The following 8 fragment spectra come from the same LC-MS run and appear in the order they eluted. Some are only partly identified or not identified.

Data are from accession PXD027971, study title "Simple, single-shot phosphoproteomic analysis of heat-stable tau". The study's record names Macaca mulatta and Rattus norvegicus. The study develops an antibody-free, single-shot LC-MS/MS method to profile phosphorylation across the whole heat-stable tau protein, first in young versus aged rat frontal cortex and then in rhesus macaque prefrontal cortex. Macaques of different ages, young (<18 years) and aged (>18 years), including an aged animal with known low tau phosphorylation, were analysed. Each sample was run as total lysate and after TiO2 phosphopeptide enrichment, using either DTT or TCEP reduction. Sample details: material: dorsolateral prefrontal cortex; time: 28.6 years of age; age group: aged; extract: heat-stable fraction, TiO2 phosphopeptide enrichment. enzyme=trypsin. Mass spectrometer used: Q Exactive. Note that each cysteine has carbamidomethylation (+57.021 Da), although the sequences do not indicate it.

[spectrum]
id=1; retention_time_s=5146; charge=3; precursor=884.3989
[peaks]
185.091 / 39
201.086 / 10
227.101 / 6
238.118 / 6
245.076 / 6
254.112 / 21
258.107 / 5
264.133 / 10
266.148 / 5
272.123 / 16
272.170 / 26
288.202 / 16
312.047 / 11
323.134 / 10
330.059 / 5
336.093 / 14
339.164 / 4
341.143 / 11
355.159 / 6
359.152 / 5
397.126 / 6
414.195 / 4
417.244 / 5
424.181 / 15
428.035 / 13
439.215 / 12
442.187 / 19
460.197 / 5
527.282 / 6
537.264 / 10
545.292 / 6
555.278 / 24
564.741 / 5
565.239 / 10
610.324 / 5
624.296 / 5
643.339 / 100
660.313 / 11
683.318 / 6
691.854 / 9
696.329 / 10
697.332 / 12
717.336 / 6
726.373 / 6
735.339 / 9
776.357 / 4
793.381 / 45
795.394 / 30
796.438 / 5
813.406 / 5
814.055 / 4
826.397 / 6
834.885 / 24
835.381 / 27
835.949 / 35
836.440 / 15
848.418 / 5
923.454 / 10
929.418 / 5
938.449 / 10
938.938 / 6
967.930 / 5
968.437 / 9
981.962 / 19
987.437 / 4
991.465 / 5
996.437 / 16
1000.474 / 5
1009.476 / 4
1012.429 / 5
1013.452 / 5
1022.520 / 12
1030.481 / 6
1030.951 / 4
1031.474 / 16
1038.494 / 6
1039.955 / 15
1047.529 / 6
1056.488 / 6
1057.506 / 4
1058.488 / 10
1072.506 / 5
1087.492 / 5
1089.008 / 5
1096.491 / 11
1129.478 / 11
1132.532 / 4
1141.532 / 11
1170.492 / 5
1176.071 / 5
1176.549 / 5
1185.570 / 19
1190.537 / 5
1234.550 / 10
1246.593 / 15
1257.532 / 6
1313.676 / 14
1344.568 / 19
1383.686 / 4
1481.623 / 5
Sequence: SPSSTLSGPDLAGHSSSATST[+79.9663]PEELR - 0.85; or SPSSTLSGPDLAGHSSSATS[+79.9663]TPEELR - 0.10
Too few site-determining ions to place the modification firmly.
Mods: phosphorylation on T21 | Residues whose order the peaks leave open: S1-P2, P9-D10, L11-G13, S17-A18, T19-T21, P22-E23, L25-R26
Fragment annotation, taking the likeliest candidate: {"185.091": "b2", "254.112": "b3-H2O", "272.123": "b3", "288.202": "y2", "341.143": "b4-H2O", "359.152": "b4", "417.244": "y3", "442.187": "b5-H2O", "460.197": "b5", "555.278": "b6-H2O", "643.339": "y5", "660.313": "b7", "717.336": "b8", "726.373": "y6-H3PO4", "813.406": "y7-H3PO4", "929.418": "b10", "967.930": "y18++", "968.437": "y18++ 13C", "987.437": "y19-H2O++", "996.437": "y19++", "1012.429": "y8", "1030.951": "y20-H2O++", "1039.955": "y20++", "1087.492": "y21-H2O++", "1096.491": "y21++", "1141.532": "y23-H3PO4++", "1170.492": "y10", "1190.537": "y23++", "1246.593": "y12-H3PO4", "1257.532": "y11", "1344.568": "y12", "1481.623": "y13"}

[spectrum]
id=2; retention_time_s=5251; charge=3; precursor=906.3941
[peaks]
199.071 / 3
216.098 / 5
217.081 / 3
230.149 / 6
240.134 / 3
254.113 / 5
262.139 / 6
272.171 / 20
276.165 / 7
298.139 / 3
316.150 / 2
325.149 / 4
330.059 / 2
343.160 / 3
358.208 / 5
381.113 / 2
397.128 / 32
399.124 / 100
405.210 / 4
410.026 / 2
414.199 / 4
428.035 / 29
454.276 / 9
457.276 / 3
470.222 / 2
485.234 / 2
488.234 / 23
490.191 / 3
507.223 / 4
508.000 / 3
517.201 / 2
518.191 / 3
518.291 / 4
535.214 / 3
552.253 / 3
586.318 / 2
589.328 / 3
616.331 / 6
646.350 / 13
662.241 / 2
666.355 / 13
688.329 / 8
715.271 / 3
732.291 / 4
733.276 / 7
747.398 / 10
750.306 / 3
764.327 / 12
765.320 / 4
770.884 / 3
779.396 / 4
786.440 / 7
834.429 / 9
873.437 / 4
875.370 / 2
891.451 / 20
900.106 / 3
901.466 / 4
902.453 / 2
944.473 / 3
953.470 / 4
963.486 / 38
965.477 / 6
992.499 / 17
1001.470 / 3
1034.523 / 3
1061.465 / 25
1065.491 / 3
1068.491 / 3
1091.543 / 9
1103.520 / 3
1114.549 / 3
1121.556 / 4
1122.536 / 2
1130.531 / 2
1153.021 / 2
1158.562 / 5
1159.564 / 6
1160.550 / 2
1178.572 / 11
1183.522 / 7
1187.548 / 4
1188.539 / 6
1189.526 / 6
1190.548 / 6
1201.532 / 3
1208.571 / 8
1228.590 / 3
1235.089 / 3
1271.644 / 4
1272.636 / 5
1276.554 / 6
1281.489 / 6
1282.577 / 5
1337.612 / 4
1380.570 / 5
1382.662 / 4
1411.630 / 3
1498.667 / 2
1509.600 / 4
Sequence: SDISERPS[+79.9663]VDDVESETGSTGALETR - 0.85; or SDIS[+79.9663]ERPSVDDVESETGSTGALETR - 0.10
Too few site-determining ions to place the modification firmly.
Mods: phosphorylation on S8 | Residues whose order the peaks leave open: S1-I3, S4-R6, P7-D11, S14-E15, T24-R25
Fragment annotation, taking the likeliest candidate: {"276.165": "y2", "298.139": "b3-H2O", "316.150": "b3", "405.210": "y3", "488.234": "y10-NH3++", "518.291": "y4", "589.328": "y5", "646.350": "y6", "688.329": "b6", "747.398": "y7", "834.429": "y8", "873.437": "y9-H2O", "891.451": "y9", "953.470": "b9-H3PO4", "992.499": "y10", "1068.491": "b10-H3PO4", "1103.520": "y11-H2O", "1183.522": "b11-H3PO4", "1190.548": "y12-H2O", "1201.532": "y22++", "1208.571": "y12", "1281.489": "b11", "1282.577": "b12-H3PO4", "1337.612": "y13", "1380.570": "b12", "1411.630": "b13-H3PO4", "1498.667": "b14-H3PO4", "1509.600": "b13"}

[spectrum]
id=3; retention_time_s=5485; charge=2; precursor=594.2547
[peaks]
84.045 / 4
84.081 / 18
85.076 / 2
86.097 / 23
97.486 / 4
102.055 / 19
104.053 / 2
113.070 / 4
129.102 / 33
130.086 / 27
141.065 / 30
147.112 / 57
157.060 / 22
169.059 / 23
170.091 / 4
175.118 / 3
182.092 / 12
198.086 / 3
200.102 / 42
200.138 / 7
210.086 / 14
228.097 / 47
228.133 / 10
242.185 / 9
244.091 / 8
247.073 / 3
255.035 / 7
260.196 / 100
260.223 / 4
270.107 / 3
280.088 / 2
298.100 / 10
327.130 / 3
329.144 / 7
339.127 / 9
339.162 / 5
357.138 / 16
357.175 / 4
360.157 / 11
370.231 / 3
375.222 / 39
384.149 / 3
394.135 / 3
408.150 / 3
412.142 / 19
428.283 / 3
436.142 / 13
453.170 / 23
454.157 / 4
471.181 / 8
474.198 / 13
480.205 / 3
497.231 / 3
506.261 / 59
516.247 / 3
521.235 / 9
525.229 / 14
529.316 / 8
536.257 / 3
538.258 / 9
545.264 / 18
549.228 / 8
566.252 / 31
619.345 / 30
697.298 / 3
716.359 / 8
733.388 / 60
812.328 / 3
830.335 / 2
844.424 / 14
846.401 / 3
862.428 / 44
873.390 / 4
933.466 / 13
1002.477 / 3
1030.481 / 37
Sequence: SS[+79.9663]AENIMDLK - 0.75; or S[+79.9663]SAENIMDLK - 0.25
Too few site-determining ions to place the modification firmly.
Fragment annotation, taking the likeliest candidate: {"84.045": "immonium E-H2O", "84.081": "immonium K-NH3", "86.097": "immonium L/I", "102.055": "immonium E", "104.053": "immonium M", "129.102": "y1-H2O", "130.086": "y1-NH3", "147.112": "y1", "157.060": "b2-H3PO4", "200.138": "int(NI-CO)", "228.097": "b3-H3PO4", "228.133": "int(NI)", "242.185": "y2-H2O", "244.091": "int(EN)", "247.073": "int(MD)", "255.035": "b2", "260.196": "y2", "339.162": "int(ENI-H2O)", "357.138": "b4-H3PO4", "357.175": "int(ENI)", "360.157": "int(IMD)", "375.222": "y3", "471.181": "b5-H3PO4", "474.198": "int(NIMD)", "506.261": "y4", "545.264": "p-H3PO4++", "619.345": "y5", "716.359": "y6-NH3", "733.388": "y6", "830.335": "b8-H3PO4", "844.424": "y7-H2O", "862.428": "y7", "933.466": "y8"}

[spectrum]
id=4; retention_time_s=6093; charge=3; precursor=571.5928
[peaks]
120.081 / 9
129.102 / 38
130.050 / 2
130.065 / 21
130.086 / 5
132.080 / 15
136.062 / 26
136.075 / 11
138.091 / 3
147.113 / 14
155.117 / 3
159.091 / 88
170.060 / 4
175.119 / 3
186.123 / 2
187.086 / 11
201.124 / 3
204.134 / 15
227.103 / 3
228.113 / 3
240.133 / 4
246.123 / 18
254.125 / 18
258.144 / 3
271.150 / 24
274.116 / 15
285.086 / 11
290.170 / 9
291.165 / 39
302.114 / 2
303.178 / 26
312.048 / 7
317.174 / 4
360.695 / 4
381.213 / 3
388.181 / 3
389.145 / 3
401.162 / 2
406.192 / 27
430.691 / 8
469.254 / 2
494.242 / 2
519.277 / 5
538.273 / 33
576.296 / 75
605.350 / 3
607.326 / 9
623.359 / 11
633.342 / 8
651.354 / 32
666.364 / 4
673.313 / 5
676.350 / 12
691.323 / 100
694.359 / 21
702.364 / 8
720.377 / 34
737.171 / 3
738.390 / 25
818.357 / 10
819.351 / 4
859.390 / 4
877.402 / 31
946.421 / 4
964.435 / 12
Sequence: NRPTS[+79.9663]ISWDGLDSGK - 0.90; or NRPT[+79.9663]SISWDGLDSGK - 0.10
Too few site-determining ions to place the modification firmly.
Mods: phosphorylation on S5 | Residues whose order the peaks leave open: N1-R2, P3-T4, S5-I6
Fragment annotation, taking the likeliest candidate: {"129.102": "y1-H2O", "130.086": "y1-NH3", "147.113": "y1", "159.091": "immonium W", "186.123": "y2-H2O", "201.124": "int(IS)", "204.134": "y2", "246.123": "int(SW-CO)", "254.125": "b2-NH3", "271.150": "b2", "274.116": "int(SW)", "291.165": "y3", "302.114": "int(WD)", "388.181": "y4-H2O", "389.145": "int(SWD)", "401.162": "int(DGLD)", "406.192": "y4", "430.691": "y8-NH3++", "469.254": "b4", "519.277": "y5", "538.273": "b5-H3PO4", "576.296": "y6", "651.354": "b6-H3PO4", "673.313": "y7-H2O", "691.323": "y7", "738.390": "b7-H3PO4", "818.357": "b7-H2O", "859.390": "y8-H2O", "877.402": "y8", "946.421": "y9-H2O", "964.435": "y9"}

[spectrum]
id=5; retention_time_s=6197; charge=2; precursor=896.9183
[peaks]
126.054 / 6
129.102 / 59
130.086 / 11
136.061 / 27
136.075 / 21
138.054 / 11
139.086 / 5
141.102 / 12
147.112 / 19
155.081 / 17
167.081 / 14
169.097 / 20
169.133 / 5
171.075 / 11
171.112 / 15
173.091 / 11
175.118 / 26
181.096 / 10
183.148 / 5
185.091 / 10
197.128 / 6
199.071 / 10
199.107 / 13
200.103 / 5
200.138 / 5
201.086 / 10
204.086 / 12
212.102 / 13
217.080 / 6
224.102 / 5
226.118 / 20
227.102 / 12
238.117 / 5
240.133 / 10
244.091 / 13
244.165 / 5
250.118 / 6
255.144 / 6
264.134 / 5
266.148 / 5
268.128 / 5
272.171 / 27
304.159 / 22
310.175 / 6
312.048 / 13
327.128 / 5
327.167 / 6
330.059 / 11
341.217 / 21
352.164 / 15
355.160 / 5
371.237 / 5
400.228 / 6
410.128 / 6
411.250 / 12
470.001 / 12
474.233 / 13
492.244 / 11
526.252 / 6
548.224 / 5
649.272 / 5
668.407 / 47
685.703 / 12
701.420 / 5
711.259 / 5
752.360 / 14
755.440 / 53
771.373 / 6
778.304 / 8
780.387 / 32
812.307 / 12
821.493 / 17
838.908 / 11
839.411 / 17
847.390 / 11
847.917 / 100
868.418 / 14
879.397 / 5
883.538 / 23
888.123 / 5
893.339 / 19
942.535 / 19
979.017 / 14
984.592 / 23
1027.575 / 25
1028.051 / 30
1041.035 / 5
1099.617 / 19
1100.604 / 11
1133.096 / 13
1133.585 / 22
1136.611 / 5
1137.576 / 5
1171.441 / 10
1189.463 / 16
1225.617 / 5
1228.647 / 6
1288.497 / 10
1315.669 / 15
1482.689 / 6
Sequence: YS[+79.9663]FSEDTKSPLSVPR - 0.80; or YSFS[+79.9663]EDTKSPLSVPR - 0.10
Too few site-determining ions to place the modification firmly.
Fragment annotation, taking the likeliest candidate: {"136.075": "immonium Y", "175.118": "y1", "255.144": "y2-NH3", "272.171": "y2", "371.237": "y3", "668.407": "y6", "711.259": "b6-H3PO4", "755.440": "y7", "812.307": "b7-H3PO4", "847.917": "p-H3PO4++", "883.538": "y8", "984.592": "y9", "1099.617": "y10", "1228.647": "y11", "1315.669": "y12"}

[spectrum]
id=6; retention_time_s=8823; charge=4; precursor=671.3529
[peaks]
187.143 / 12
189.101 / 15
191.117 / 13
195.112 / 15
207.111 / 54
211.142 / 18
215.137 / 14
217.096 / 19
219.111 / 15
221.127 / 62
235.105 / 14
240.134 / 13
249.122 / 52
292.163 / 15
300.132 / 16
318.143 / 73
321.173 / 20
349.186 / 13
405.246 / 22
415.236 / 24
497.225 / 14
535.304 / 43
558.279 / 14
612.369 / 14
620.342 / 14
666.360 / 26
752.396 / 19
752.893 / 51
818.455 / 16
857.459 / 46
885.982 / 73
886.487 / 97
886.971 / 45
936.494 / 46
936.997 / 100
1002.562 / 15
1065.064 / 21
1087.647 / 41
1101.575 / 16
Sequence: FSTFAGSITGPLYTHRQPSVTISSK - 0.90
Mods: none | Residues whose order the peaks leave open: F1-S2, T3-A5, G6-I8, T9-G10, P11-L12, Y13-T14, H15-Q17, P18-V20, T21-I22, S23-K25
Fragment annotation: {"207.111": "a2", "217.096": "b2-H2O", "235.105": "b2", "318.143": "b3-H2O", "321.173": "y3", "535.304": "y5", "620.342": "y11++", "752.396": "y13++", "818.455": "y8", "857.459": "y15++", "936.494": "y17++", "936.997": "y17++ 13C", "1065.064": "y20++"}

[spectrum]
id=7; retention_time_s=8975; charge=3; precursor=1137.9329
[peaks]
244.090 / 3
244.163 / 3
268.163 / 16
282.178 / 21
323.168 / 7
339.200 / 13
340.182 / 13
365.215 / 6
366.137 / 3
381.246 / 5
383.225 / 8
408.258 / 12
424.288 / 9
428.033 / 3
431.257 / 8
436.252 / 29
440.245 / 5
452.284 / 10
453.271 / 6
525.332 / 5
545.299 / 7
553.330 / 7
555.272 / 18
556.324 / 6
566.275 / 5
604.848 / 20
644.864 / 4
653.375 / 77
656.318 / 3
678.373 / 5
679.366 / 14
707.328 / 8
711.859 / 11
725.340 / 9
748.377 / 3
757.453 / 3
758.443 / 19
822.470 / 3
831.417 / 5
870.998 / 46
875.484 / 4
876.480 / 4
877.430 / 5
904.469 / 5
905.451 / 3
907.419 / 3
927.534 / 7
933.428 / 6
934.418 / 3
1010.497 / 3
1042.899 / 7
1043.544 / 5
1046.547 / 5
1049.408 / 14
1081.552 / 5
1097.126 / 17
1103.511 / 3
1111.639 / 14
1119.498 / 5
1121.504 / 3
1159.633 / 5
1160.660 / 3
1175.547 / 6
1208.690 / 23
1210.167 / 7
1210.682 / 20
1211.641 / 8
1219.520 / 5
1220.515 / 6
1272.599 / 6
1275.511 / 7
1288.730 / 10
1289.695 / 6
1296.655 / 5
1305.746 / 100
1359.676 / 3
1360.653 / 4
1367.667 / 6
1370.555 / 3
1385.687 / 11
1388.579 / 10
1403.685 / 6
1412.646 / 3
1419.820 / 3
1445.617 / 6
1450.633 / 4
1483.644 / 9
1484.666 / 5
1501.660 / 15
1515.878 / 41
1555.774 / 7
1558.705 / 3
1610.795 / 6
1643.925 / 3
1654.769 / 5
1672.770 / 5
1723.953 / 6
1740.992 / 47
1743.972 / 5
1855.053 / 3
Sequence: GIPLATGDTS[+79.9663]PEPELLPGAPLPPPKEVINGNIK - 0.85; or GIPLATGDT[+79.9663]SPEPELLPGAPLPPPKEVINGNIK - 0.15
Too few site-determining ions to place the modification firmly.
Mods: phosphorylation on S10 | Protein match: Eukaryotic translation initiation factor 3 subunit G (EIF3G, F7HE98) | Residues: 33-65 | Residues whose order the peaks leave open: G1-P3, G7-S10, P11-E12, P13-E14, G18-A19, P20-L21, P24-E26, V27-I28, G30-K33
Fragment annotation, taking the likeliest candidate: {"268.163": "b3", "282.178": "int(PLA)", "323.168": "int(PGAP)", "339.200": "int(LPGA)", "340.182": "int(PEL)", "381.246": "b4", "383.225": "int(PLAT)", "424.288": "a5", "431.257": "y4", "436.252": "int(PGAPL)", "440.245": "int(PLATG)", "452.284": "b5", "453.271": "int(PELL)", "525.332": "a6", "545.299": "y5", "553.330": "b6", "555.272": "int(PLATGD)", "556.324": "y10++", "566.275": "int(PEPEL)", "604.848": "y11++", "644.864": "y12-NH3++", "653.375": "y12++", "679.366": "int(PEPELL)", "757.453": "y7", "758.443": "y14++", "822.470": "y16++", "870.998": "y17++", "927.534": "y18++", "1097.126": "y21++", "1111.639": "y10", "1208.690": "y11", "1210.167": "y23++", "1219.520": "b12", "1220.515": "b12 13C", "1305.746": "y12", "1445.617": "b14", "1515.878": "y14", "1558.705": "b15", "1643.925": "y16", "1723.953": "y17-NH3", "1740.992": "y17"}

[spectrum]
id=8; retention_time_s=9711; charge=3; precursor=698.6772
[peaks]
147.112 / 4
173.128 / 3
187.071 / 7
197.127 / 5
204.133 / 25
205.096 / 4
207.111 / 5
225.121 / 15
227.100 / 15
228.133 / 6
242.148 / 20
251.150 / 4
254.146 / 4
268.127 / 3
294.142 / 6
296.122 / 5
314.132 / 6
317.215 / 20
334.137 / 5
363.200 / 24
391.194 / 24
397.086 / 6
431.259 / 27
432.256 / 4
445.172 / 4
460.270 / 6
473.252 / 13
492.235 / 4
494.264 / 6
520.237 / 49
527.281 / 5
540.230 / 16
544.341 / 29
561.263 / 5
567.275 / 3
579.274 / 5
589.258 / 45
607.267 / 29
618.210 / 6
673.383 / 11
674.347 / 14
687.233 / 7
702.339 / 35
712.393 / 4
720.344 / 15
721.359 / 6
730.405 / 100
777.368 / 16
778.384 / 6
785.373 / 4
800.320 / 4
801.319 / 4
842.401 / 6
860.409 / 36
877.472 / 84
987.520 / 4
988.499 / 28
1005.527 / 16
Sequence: [-17.0265]-QLS[+79.9663]PESLGTLQFGELNLGK - 0.99
Mods: cyclisation to pyroglutamate on the N-terminus and phosphorylation on S3 | Residues whose order the peaks leave open: Q1-L2, S3-E5, S6-L10
Fragment annotation: {"147.112": "y1", "187.071": "int(GE)", "197.127": "a2", "204.133": "y2", "205.096": "int(FG)", "207.111": "b2-H2O", "225.121": "b2", "227.100": "int(PE)", "228.133": "int(LN)", "242.148": "int(LQ)", "294.142": "b3-H3PO4", "296.122": "int(PES-H2O)", "314.132": "int(PES)", "317.215": "y3", "334.137": "int(FGE)", "391.194": "b4-H3PO4", "431.259": "y4", "494.264": "y9-H2O++", "520.237": "b5-H3PO4", "544.341": "y5", "607.267": "b6-H3PO4", "618.210": "b5", "673.383": "y6", "687.233": "b6-H2O", "712.393": "y7-H2O", "730.405": "y7", "777.368": "b8-H3PO4", "800.320": "b7-H2O", "877.472": "y8", "987.520": "y9-H2O", "988.499": "y9-NH3", "1005.527": "y9"}